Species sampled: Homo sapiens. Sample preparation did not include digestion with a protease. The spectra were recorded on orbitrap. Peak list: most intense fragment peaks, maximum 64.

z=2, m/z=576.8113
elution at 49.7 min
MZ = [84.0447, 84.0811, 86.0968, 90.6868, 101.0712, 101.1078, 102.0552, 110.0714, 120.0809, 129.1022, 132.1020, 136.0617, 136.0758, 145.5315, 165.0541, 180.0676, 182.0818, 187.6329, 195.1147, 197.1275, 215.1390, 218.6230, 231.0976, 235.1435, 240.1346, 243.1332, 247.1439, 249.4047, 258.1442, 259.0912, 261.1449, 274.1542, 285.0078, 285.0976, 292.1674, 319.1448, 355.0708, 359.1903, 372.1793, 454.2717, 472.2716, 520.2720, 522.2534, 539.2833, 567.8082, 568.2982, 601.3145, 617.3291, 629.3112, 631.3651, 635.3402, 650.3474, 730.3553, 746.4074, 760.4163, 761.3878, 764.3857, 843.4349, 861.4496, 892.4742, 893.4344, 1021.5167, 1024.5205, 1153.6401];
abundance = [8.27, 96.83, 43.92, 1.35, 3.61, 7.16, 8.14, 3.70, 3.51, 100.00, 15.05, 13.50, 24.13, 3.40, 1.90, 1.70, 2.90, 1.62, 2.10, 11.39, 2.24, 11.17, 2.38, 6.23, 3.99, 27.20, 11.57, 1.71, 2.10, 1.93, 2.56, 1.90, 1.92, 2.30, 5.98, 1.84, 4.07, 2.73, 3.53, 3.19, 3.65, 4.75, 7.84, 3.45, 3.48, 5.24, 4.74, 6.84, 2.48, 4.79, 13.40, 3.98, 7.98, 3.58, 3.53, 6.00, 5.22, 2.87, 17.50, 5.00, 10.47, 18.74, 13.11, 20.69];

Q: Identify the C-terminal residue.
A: L/I, that is, leucine or isoleucine.

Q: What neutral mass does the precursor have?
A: The expression (m/z − 1.00728) × 2 evaluates to 1151.608 Da.

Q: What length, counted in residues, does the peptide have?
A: Residues: 9.

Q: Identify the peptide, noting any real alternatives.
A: KYTEKLEEI, probability 99%

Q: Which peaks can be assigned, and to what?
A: imm. E-H2O (84.0447), imm. K-NH3 (84.0811), imm. L/I (86.0968), a1+ (101.1078), imm. E (102.0552), y1+ (132.1020), imm. Y (136.0758), y2-H2O+ (243.1332), y2+ (261.1449), b2-H2O+ (274.1542), b2+ (292.1674), int. TEK (359.1903), y3-H2O+ (372.1793), b4+ (522.2534), parent-H2O++ (567.8082), parent-NH3++ (568.2982), y5+ (631.3651), b5+ (650.3474), b6-NH3+ (746.4074), y6+ (760.4163), y7-H2O+ (843.4349), y7+ (861.4496), b7+ (892.4742), b8+ (1021.5167), y8+ (1024.5205)

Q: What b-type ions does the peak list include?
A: b2, b4, b5, b7 and b8.